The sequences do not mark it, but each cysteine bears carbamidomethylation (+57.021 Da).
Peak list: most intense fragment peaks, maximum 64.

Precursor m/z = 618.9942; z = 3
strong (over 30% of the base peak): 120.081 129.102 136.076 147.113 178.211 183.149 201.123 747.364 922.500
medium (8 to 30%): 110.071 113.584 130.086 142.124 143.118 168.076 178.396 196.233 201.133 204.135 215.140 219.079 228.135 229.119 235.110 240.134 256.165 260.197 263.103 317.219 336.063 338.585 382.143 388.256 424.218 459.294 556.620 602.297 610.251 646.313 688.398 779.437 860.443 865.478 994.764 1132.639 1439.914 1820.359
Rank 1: DLYAM[Oxidation]LPISFTQAALGK 0.99
PTMs: oxidation on M5 | Share of listed intensity explained: 53%
Identified fragments: immonium F = 120.081; y1-H2O = 129.102; y1-NH3 = 130.086; immonium Y = 136.076; y1 = 147.113; a2 = 201.123; y2 = 204.135; internal-AM[Oxidation] = 219.079; b2 = 229.119; internal-YA = 235.110; internal-AAL = 256.165; y3 = 317.219; internal-YAM[Oxidation] = 382.143; y4 = 388.256; y5 = 459.294; b5 = 610.251; y7 = 688.398; y9 = 922.500; y11 = 1132.639

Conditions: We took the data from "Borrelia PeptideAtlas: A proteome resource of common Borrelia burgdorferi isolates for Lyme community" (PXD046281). The origin of the sample is Borreliella burgdorferi. Experimental condition: run type: fraction series; strain: B31-5A4; extract: total proteome, high pH reversed-phase fractionation; fraction: fraction 13.